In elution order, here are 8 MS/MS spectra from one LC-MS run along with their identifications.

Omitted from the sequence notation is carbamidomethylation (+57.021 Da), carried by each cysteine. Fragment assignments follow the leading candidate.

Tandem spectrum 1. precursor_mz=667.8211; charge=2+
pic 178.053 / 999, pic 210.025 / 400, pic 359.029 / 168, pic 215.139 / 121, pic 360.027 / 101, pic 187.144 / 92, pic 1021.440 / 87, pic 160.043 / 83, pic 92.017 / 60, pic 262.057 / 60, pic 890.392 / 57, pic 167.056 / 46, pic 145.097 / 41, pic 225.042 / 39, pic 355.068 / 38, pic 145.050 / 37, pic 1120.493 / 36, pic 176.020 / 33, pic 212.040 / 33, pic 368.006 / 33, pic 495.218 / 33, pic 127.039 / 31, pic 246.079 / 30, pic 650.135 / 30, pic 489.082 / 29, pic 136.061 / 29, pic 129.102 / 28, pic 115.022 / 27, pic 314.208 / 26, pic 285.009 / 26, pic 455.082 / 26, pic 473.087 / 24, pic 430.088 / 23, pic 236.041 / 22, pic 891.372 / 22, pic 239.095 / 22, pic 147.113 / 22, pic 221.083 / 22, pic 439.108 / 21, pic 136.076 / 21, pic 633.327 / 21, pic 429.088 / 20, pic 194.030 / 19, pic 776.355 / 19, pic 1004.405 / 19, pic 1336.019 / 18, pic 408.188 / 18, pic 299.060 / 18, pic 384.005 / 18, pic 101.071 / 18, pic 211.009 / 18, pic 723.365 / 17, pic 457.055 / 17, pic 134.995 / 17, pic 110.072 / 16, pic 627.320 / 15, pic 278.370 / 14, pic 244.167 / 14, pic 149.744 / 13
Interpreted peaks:
776.355 → y6
890.392 → y7 +N
1021.440 → y8 +M
1120.493 → y9 +V
215.139 → b2 +TL
314.208 → b3 +V
1004.405 → y8-NH3
187.144 → a2
101.071 → immonium Q
Suggested sequence: TLVMNTEENQR
Estimated probability: 90%
Monoisotopic mass: 1333.6296 Da
Mass error: -1.5 ppm
Explained intensity: 14%

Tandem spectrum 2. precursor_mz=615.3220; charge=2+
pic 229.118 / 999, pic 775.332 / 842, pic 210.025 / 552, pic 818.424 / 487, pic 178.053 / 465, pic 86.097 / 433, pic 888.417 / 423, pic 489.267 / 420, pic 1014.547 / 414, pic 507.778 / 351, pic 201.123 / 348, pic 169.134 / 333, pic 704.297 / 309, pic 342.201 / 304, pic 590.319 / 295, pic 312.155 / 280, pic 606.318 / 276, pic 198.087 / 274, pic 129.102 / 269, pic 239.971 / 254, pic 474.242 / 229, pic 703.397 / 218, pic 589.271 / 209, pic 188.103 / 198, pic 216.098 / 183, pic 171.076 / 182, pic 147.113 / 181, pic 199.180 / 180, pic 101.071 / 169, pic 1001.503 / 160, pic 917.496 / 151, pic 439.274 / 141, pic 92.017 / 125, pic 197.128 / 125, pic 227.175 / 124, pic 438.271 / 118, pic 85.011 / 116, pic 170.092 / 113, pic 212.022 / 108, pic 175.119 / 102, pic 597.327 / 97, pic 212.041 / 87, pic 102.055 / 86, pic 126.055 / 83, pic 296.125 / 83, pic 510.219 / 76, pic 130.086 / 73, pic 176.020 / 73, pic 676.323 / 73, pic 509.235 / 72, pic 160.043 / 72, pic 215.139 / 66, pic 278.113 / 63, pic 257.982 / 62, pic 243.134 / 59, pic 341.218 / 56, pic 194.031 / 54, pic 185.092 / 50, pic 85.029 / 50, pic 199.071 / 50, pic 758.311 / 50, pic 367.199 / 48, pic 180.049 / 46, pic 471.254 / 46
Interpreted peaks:
147.113 → y1 +K
489.267 → y5
590.319 → y6 +T
703.397 → y7 +I
818.424 → y8 +D
917.496 → y9 +V
1014.547 → y10 +P
507.778 → y10²⁺
216.098 → b2 +QS
129.102 → y1-H2O
130.086 → y1-NH3
201.123 → y2-NH3
471.254 → y5-H2O
198.087 → b2-H2O
199.071 → b2-NH3
296.125 → b3-NH3
509.235 → b5-H2O
510.219 → b5-NH3
101.071 → a1
188.103 → a2
606.318 → p-H2O²⁺
312.155 → internal PVD
86.097 → immonium L/I
Suggested sequence: QSPVDITPSSAK
Estimated probability: 99%
Monoisotopic mass: 1228.6299 Da
Mass error: -0.4 ppm
Explained intensity: 41%

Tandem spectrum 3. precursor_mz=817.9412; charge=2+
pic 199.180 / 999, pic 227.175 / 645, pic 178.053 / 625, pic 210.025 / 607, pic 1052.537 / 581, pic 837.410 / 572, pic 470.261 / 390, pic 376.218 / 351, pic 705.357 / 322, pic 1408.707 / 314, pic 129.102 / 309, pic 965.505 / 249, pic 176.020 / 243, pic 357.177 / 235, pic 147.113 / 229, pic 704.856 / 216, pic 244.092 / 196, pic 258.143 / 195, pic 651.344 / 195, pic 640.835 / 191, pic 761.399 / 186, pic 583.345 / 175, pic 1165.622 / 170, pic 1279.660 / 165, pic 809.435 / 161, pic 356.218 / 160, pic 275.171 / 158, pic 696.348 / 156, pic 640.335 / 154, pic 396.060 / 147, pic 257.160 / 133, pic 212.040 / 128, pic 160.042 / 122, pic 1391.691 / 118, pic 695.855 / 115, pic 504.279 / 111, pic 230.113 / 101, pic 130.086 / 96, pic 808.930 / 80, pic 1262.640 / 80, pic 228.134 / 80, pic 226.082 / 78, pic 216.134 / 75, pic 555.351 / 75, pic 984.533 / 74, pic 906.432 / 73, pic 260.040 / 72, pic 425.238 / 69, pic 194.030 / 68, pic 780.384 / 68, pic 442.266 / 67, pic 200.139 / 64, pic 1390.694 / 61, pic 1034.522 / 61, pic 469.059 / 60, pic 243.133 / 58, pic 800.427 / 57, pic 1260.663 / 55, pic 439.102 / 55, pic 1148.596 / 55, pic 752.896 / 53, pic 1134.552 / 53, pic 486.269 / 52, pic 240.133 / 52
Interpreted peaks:
147.113 → y1 +K
275.171 → y2 +Q
376.218 → y3 +T
504.279 → y4 +Q
651.344 → y5 +F
780.384 → y6 +E
837.410 → y7 +G
965.505 → y8 +K
1052.537 → y9 +S
1165.622 → y10 +L
1279.660 → y11 +N
640.335 → y11²⁺
1408.707 → y12 +E
704.856 → y12²⁺
761.399 → y13²⁺ +I
227.175 → b2 +II
356.218 → b3 +E
470.261 → b4 +N
583.345 → b5 +L
984.533 → b9
129.102 → y1-H2O
130.086 → y1-NH3
257.160 → y2-H2O
258.143 → y2-NH3
486.269 → y4-H2O
1034.522 → y9-H2O
1148.596 → y10-NH3
1262.640 → y11-NH3
1390.694 → y12-H2O
1391.691 → y12-NH3
695.855 → y12-H2O²⁺
696.348 → y12-NH3²⁺
199.180 → a2
442.266 → a4
555.351 → a5
808.930 → p-H2O²⁺
809.435 → p-NH3²⁺
200.139 → internal NL-CO
216.134 → internal SK
226.082 → internal EN-H2O
228.134 → internal NL
230.113 → internal QT
243.133 → internal IE
244.092 → internal EN
357.177 → internal IEN
640.835 → y11²⁺ iso1
705.357 → y12²⁺ iso1
Suggested sequence: IIENLSKGEFQTQK
Estimated probability: 99%
Monoisotopic mass: 1633.8675 Da
Mass error: +0.2 ppm
Explained intensity: 79%

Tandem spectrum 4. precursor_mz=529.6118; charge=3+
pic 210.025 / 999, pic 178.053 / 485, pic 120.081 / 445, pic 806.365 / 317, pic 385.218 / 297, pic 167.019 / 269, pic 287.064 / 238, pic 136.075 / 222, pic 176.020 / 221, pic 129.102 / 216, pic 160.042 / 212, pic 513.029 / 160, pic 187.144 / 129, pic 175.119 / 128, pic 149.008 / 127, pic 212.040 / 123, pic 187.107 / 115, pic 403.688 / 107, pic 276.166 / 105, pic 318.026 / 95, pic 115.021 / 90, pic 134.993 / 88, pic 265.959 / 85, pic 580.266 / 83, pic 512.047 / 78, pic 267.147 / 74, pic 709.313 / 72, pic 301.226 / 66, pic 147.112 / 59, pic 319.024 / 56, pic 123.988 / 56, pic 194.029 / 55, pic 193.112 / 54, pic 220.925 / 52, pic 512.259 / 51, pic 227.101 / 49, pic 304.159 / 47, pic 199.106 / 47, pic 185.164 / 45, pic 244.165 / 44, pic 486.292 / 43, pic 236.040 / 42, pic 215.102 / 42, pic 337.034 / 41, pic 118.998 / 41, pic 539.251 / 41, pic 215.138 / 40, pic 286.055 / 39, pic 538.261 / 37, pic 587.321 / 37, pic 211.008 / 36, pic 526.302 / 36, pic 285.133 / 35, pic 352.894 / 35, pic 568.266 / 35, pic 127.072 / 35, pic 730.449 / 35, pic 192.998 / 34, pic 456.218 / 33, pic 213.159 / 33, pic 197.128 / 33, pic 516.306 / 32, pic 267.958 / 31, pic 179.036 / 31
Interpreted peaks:
175.119 → y1 +R
304.159 → y2 +E
580.266 → y4 +FE
709.313 → y5 +E
806.365 → y6 +P
403.688 → y6²⁺
213.159 → b2 +IV
526.302 → b6
185.164 → a2
120.081 → immonium F
Suggested sequence: IVGANAAALPEFEER
Estimated probability: 99%
Monoisotopic mass: 1585.8100 Da
Mass error: +2.2 ppm
Explained intensity: 18%

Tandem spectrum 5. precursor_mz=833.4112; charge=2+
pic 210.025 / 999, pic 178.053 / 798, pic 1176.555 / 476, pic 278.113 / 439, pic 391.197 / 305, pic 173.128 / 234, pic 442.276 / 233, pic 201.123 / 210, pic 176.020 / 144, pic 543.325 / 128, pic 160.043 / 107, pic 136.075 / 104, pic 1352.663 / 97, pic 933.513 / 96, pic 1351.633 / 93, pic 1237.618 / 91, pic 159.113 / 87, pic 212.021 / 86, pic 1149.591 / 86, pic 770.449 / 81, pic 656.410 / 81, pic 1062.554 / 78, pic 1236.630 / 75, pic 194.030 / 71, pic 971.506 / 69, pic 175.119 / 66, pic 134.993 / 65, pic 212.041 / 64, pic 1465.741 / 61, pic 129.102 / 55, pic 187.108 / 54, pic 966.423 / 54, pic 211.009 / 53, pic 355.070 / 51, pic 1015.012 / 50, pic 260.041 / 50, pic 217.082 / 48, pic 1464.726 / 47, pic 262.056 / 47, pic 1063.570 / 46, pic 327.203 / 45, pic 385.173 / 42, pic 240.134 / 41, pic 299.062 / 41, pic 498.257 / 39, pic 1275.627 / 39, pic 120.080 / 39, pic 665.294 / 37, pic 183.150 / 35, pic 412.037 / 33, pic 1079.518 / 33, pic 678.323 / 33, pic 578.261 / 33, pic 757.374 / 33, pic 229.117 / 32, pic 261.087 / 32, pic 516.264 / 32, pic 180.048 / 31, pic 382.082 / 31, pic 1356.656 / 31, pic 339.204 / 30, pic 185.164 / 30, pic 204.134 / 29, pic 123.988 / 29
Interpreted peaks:
578.261 → y5
665.294 → y6 +S
966.423 → y9 +SDV
1079.518 → y10 +I
1176.555 → y11 +P
1275.627 → y12 +V
278.113 → b2 +YN
391.197 → b3 +L
129.102 → y1-H2O
261.087 → b2-NH3
327.203 → internal NLV
136.075 → immonium Y
Suggested sequence: YNLVPISDVSGMENK
Estimated probability: 99%
Monoisotopic mass: 1664.8080 Da
Mass error: -0.1 ppm
Explained intensity: 24%
Likely interfering peptide: SILDSSEYNLTPAVR/2 at m/z 832.93, with y1 175.119, b2 201.123, y4 442.276, b5 516.264, y5 543.325, y6 656.410, y7 770.449, y8 933.513, y9 1062.554, y10 1149.591, y11 1236.630, y13 1464.726

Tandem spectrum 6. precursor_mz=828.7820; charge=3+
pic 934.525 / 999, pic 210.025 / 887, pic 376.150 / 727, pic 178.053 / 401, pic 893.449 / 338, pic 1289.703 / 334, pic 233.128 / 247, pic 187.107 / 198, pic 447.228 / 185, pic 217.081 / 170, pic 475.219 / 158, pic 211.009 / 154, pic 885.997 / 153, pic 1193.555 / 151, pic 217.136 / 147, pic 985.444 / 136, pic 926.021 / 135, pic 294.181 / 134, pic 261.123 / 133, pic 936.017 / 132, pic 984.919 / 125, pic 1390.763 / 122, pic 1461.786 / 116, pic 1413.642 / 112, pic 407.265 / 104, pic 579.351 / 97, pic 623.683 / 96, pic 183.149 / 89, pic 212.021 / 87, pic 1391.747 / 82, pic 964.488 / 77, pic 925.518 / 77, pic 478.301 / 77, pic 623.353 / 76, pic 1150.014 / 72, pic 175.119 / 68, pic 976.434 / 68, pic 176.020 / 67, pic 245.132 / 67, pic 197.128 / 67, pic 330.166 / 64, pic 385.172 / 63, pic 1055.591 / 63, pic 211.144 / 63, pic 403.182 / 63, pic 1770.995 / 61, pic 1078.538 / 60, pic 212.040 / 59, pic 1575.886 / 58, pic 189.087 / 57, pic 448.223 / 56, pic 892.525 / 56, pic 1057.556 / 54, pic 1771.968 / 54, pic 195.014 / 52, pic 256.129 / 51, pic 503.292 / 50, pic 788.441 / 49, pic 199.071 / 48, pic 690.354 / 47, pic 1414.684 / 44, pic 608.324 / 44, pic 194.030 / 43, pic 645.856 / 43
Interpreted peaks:
175.119 → y1 +R
503.292 → y4 +TVQ
892.525 → y7 +YLI
1055.591 → y8 +Y
1289.703 → y10 +PH
1390.763 → y11 +T
1461.786 → y12 +A
1770.995 → y15 +PVI
885.997 → y15²⁺
934.525 → y16²⁺ +P
925.518 → y16-H2O²⁺
926.021 → y16-NH3²⁺
294.181 → internal VPP
376.150 → internal PYD
407.265 → internal PPVI
475.219 → internal PYDV
478.301 → internal PPVIA
579.351 → internal PPVIAT
Suggested sequence: AAPYDVPPVIATPHYYLITVQR
Estimated probability: 90%
Monoisotopic mass: 2483.3213 Da
Mass error: +1.2 ppm
Explained intensity: 39%

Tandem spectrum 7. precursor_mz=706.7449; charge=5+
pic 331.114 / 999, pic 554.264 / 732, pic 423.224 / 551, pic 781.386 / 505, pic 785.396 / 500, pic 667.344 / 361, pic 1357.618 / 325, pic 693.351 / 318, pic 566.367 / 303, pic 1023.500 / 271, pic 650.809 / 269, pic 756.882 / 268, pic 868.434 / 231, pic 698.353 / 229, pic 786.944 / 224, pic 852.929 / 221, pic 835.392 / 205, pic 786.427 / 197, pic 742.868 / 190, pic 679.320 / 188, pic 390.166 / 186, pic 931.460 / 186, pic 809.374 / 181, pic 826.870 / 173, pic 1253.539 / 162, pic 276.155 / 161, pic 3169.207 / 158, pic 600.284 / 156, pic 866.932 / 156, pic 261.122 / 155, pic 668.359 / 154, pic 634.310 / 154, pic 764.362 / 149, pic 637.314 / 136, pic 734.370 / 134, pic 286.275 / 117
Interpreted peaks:
276.155 → y2 +EK
423.224 → y3 +F
554.264 → y4 +M
667.344 → y5 +L
781.386 → y6 +N
742.868 → y12²⁺
835.392 → y14²⁺ +NA
634.310 → b5
600.284 → b10²⁺
650.809 → b11²⁺ +T
756.882 → b13²⁺ +IV
785.396 → b14²⁺ +G
866.932 → b15²⁺ +Y
1023.500 → b18²⁺ +QNA
764.362 → y6-NH3
826.870 → y14-NH3²⁺
698.353 → b12-H2O²⁺
261.122 → internal PY
390.166 → internal PYE
Suggested sequence: LLEDYKNEHGTIVGYQNAKPYEGENLMFEK
Estimated probability: 90%
Monoisotopic mass: 3528.6871 Da
Mass error: +0.3 ppm
Explained intensity: 56%

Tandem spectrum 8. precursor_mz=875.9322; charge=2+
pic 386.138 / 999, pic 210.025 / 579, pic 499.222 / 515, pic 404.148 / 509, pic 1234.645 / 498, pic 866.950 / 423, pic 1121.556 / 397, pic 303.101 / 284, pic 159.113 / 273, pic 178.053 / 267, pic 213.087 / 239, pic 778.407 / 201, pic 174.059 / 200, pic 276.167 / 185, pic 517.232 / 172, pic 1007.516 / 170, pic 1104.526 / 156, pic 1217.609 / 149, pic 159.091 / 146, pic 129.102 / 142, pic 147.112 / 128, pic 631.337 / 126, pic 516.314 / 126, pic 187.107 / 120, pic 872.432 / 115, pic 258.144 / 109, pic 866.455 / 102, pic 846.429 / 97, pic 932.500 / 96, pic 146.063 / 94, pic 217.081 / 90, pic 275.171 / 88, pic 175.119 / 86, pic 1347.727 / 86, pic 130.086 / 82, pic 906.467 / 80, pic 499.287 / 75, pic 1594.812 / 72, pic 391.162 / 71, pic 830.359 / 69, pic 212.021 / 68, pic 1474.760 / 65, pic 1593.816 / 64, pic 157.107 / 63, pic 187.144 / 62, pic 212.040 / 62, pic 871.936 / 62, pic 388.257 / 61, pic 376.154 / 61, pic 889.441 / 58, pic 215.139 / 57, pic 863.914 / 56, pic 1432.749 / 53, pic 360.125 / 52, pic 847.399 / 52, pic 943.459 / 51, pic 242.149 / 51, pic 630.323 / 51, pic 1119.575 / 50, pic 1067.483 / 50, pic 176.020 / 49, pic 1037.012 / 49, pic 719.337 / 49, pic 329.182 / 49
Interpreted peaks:
147.112 → y1 +K
275.171 → y2 +Q
388.257 → y3 +L
516.314 → y4 +Q
631.337 → y5 +D
778.407 → y6 +F
906.467 → y7 +Q
1007.516 → y8 +T
1121.556 → y9 +N
1234.645 → y10 +L
1347.727 → y11 +I
174.059 → b1 +(+42.01)-M
303.101 → b2 +E
404.148 → b3 +T
517.232 → b4 +I
630.323 → b5 +L
129.102 → y1-H2O
130.086 → y1-NH3
258.144 → y2-NH3
499.287 → y4-NH3
889.441 → y7-NH3
1104.526 → y9-NH3
1217.609 → y10-NH3
386.138 → b3-H2O
499.222 → b4-H2O
146.063 → a1
376.154 → a3
187.144 → internal TI-CO
215.139 → internal TI
242.149 → internal QL
329.182 → internal LNT
391.162 → internal QFD
Suggested sequence: (+42.01)-METILNTQFDQLQK
Estimated probability: 90%
Monoisotopic mass: 1749.8607 Da
Mass error: -6.2 ppm
Explained intensity: 60%

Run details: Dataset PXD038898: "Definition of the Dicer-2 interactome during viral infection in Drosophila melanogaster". The biological material was derived from Drosophila melanogaster. The study maps in vivo protein partners of Dicer-2 in adult fruit flies by anti-GFP immunoprecipitation and mass spectrometry. Dicer-2 null flies complemented with wild-type, helicase-mutant or RNase III-mutant GFP::Dicer-2 were compared with control lines (wild-type and GFP-expressing) after mock (TRIS) or Drosophila C virus injection, in triplicate. Sample details: material: whole adult flies; extract: anti-GFP immunoprecipitate. Digestion was done with trypsin. Data were collected on Q Exactive.